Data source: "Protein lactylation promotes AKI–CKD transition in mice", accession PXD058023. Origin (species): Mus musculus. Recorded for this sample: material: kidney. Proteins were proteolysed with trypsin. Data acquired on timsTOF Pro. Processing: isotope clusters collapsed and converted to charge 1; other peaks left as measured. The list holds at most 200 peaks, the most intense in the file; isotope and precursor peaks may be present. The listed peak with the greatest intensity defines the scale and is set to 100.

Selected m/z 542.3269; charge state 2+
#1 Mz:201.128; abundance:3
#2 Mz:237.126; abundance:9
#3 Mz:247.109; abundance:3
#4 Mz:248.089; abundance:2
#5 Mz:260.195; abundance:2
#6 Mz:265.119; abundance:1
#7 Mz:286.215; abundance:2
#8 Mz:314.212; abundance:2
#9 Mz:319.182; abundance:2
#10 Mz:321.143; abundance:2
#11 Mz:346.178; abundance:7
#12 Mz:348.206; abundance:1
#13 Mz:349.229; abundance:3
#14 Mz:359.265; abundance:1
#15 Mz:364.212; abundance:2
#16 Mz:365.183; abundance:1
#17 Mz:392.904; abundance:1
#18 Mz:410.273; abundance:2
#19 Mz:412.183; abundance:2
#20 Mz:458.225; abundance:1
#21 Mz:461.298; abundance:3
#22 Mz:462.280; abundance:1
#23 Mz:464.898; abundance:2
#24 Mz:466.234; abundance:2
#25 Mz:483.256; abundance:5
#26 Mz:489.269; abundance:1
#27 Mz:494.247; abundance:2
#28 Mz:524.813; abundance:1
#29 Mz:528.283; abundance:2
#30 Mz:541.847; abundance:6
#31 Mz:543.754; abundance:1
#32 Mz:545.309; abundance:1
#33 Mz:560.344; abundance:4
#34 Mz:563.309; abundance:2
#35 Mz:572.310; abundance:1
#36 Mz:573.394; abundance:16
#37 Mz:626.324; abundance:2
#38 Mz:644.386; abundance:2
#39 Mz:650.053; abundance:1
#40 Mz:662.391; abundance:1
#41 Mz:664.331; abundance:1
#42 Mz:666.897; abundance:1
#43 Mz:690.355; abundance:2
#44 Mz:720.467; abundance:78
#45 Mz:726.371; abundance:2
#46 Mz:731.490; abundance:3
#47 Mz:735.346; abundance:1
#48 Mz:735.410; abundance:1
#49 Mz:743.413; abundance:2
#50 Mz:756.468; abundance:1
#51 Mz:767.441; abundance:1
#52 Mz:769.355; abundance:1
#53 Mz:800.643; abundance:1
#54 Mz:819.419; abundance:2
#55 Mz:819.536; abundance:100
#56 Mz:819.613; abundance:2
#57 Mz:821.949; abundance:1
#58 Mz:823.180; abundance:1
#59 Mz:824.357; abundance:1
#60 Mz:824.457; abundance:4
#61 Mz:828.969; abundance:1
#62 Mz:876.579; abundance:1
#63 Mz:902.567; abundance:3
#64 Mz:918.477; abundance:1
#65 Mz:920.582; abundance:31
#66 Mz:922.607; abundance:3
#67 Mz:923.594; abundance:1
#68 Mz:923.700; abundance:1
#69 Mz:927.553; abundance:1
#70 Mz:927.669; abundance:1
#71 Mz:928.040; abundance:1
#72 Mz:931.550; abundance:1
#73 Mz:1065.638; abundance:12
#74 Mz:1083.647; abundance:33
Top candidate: YTVFK(+86.04)VLK
How sure: 0.90
Mods: hydroxyisobutyrylation on K5
Formula: C54H86N10O13
Mass error: +1.5 ppm
Backbone bonds with an ion: 6 of 7
Species: Mus musculus
Precursor neutral mass: 1082.639 Da
Stretches of unproven order: L7-K8
Marked peaks:
m/z 237.126: a2
m/z 247.109: b2-H2O
m/z 260.195: y2
m/z 265.119: b2
m/z 346.178: b3-H2O
m/z 359.265: y3
m/z 410.273: y6^2+
m/z 560.344: VFK(+86.04)V internal
m/z 573.394: y4
m/z 720.467: y5
m/z 819.536: y6
m/z 824.457: b6
m/z 902.567: y7-H2O
m/z 920.582: y7
m/z 1083.647: precursor